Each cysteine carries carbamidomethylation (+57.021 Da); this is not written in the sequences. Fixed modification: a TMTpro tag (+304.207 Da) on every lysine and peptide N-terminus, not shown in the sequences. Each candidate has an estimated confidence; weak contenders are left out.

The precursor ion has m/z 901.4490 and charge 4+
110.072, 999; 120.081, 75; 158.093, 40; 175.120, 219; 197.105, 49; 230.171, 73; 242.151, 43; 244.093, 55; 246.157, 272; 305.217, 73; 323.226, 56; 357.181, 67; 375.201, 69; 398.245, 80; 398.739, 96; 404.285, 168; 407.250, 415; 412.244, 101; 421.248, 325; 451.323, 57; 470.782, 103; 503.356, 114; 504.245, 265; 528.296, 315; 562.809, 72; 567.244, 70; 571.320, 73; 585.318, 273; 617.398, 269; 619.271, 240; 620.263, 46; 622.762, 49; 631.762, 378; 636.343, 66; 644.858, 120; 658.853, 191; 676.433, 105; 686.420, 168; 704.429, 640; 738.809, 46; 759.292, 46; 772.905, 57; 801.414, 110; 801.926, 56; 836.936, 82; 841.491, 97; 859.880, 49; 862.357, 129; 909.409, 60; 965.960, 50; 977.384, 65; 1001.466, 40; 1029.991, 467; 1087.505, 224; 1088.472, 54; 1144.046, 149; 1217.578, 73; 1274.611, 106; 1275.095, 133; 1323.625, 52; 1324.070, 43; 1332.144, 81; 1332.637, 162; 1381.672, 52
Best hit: VVNSHVDNFLDGALVLEVDERDQDDEEAR 99%
Modified residues: only the fixed ones; Theoretical neutral mass: 3601.7457 Da; Mass error: +5.9 ppm; Intensity explained: 80%; Backbone bonds with an ion: 25 of 28; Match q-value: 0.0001; Protein: Sodium/calcium exchanger 1 (Slc8a1, P70414); Location: 292-320; Organism: Mus musculus; Precursor neutral mass: 3601.767 Da; Order not fixed by the main ion series: L16-E17, V18-D19, Q23-D24
Interpreted peaks:
imm H	110.072
b4	704.429
y18^2	1029.991
y10^2	631.762
b5^2	421.248
b7^2	528.296
b8^2	585.318
y2	246.157
b3	617.398
y4	504.245
y5	619.271
y19^2	1087.505
y1	175.120
b9^2	658.853
b4-H2O	686.420
b1	404.285
y20^2	1144.046
y7	862.357
b2	503.356
b12^2	801.414
y22^2	1274.611
a4	676.433
b6^2	470.782
b5-H2O^2	412.244
b5	841.491
b13^2	836.936
imm F	120.081
whole tag	305.217
y21^2	1217.578
y9^2	567.244
y3	375.201
int LDGA	357.181
y8	977.384
y15^2	909.409
b11^2	772.905
int DQ	244.093
y16^2	965.960
y10-H2O^2	622.762
y14^2	859.880
y12^2	738.809
int GAL	242.151
y1-NH3	158.093
y17^2	1001.466

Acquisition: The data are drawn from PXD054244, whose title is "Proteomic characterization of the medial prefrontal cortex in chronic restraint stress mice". This sample is of Mus musculus origin. Sample conditions: material: medial prefrontal cortex. Digestion protease: trypsin. Recorded on Orbitrap Fusion Lumos.